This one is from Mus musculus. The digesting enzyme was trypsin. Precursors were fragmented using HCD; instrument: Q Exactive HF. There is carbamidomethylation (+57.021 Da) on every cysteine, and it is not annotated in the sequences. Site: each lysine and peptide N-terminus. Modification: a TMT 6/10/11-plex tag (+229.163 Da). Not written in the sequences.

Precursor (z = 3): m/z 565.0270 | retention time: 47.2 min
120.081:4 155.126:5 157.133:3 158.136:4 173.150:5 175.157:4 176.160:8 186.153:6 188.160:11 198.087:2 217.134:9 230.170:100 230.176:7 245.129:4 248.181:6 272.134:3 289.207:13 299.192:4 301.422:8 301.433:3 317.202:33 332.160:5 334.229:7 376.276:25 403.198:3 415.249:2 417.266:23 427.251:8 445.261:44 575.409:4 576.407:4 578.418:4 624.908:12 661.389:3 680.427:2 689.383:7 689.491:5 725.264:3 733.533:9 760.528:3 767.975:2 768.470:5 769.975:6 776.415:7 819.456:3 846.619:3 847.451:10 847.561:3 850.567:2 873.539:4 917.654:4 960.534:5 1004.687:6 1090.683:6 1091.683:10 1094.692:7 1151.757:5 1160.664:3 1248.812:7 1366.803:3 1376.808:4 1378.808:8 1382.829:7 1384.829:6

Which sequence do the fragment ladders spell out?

Neutral precursor mass: 1692.059 Da, from m/z 565.0270 at charge 3+.

y-ion ladder, read starting at the C-terminus, from H2O plus a proton (19.018):
y1 376.276: +357.258 = K(+229.16)
y2 733.533: +357.257 = K(+229.16)
y3 846.619: +113.086 = L/I
y4 917.654: +71.035 = A
y5 1004.687: +87.033 = S
y6 1151.757: +147.070 = F
y7 1248.812: +97.055 = P
From: last y ion; to: whole peptide (MH+); difference: 444.25 = a mass that would fit N + T, or Q + S, after taking off the terminal +229.16

b ladder, starting at 1.007 for a proton, read from the N-terminus:
b1 317.202: +316.195 = S with the terminal +229.16
b2 445.261: +128.059 = Q
b4 689.383: +244.122 = a mass that would fit F + P, or L/I + M
b5 776.415: +87.032 = S
b6 847.451: +71.036 = A
b7 960.534: +113.083 = L/I
From the last b ion to the whole peptide (MH+ - H2O): 714.52 = a mass that would fit K(+229.16) + K(+229.16)

The matching sequence is SQPFSALKK, which has a calculated mass of 1692.054 Da. The steps do not tell L from I, so the letters chosen there are not shown by the ladders.

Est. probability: 99%
Identified fragments: imm F at 120.081; int PF-CO at 217.134; intact tag at 230.170; int PF at 245.129; a1 at 289.207; b1 at 317.202; int PFS at 332.160; y1 at 376.276; int PFSA at 403.198; a2 at 417.266; b2-H2O at 427.251; b2 at 445.261; y7^2+ at 624.908; a4 at 661.389; y8-NH3^2+ at 680.427; b4 at 689.383; y2 at 733.533; b5 at 776.415; a6 at 819.456; y3 at 846.619; b6 at 847.451; int PFSALK at 873.539; y4 at 917.654; b7 at 960.534; y5 at 1004.687; y6 at 1151.757; y7 at 1248.812